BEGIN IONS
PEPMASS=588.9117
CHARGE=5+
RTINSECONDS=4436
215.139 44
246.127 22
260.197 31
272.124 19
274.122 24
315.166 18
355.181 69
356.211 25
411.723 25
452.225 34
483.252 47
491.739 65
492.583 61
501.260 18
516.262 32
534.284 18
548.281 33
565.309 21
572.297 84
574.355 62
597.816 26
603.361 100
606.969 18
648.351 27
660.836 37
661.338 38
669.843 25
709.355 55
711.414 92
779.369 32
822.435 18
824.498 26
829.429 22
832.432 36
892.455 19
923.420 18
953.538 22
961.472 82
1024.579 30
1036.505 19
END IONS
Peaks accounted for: 260.197: y2 +IK, 574.355: y5 +SNI, 711.414: y6 +H, 356.211: y6(2+), 824.498: y7 +I, 953.538: y8 +E, 1024.579: y9 +A, 648.351: y12(2+) +N[+0.9840]GV, 501.260: b4, 572.297: b5 +A, 709.355: b6 +H, 355.181: b6(2+), 822.435: b7 +L, 411.723: b7(2+), 491.739: b8(2+) +C[+57.0215], 548.281: b9(2+) +I, 597.816: b10(2+) +V, 669.843: b12(2+) +GS, 492.583: b13(3+) +H, 516.262: b14(3+) +A, 483.252: b4-18, 660.836: b12-18(2+), 246.127: int LC[+57.0215]-28, 272.124: int VN[+0.9840]G, 274.122: int LC[+57.0215], 315.166: int SNI, 452.225: int IHSN, 661.338: b12-18(2+) isotope
Proposed peptide: RVNMAHLC[+57.0215]IVGSHAVN[+0.9840]GVAEIHSNIIK (strong, 95%)
Chemical formula: C126H210N40O37S2
Precursor error: -0.0 ppm
Cleavages seen: 17 of 26
Protein: Alpha-1,4 glucan phosphorylase (pygl, A0A8C4IMS3)
Organism: Dicentrarchus labrax
Observed mass: 2939.522 Da

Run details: This sample is of Dicentrarchus labrax origin. European seabass juveniles were fed plant-based diets with four dietary methionine levels (0.77%, 1%, 1.36% and 1.66% w/w; 1% is the reference diet) for 85 days in triplicate tanks. Liver proteomes of three fish per tank (nine per diet) were compared by label-free shotgun proteomics to assess the hepatic response to methionine supplementation. Sample details: material: liver; time: 85 days of feeding. Proteolytic enzyme: trypsin. Mass spectrometer used: Q Exactive.